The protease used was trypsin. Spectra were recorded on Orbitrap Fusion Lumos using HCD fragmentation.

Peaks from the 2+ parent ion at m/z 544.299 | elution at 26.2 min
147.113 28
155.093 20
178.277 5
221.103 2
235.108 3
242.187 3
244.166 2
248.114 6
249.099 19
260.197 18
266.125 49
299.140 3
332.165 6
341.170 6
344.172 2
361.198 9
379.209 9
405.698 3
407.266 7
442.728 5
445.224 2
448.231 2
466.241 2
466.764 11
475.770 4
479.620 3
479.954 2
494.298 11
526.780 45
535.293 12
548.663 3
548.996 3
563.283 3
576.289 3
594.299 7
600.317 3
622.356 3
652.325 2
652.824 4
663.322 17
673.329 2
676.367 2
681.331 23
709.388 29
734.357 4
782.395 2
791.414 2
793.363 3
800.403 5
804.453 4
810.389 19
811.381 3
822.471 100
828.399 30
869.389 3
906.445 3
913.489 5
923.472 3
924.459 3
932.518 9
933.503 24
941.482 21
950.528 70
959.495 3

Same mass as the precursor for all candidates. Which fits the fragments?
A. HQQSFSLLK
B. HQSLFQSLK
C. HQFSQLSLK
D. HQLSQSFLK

D, peptide HQLSQSFLK.

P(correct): 99%
Interpreted peaks: y1 147.11, internal-SF 235.11, y2-H2O 242.19, b2-H2O 248.11, b2-NH3 249.10, y2 260.20, b2 266.13, b6-H2O++ 332.17, b6++ 341.17, b3-H2O 361.20, b3 379.21, b7-H2O++ 405.70, y3 407.27, b4-H2O 448.23, b4 466.24, y8-H2O++ 466.76, y8++ 475.77, y4 494.30, prec-H2O++ 535.29, b5-H2O 576.29, b5 594.30, y5 622.36, b6-H2O 663.32, b6 681.33, y6 709.39, a7 800.40, b7-H2O 810.39, b7-NH3 811.38, y7 822.47, b7 828.40, a8 913.49, b8-H2O 923.47, b8-NH3 924.46, y8-H2O 932.52, y8-NH3 933.50, b8 941.48, y8 950.53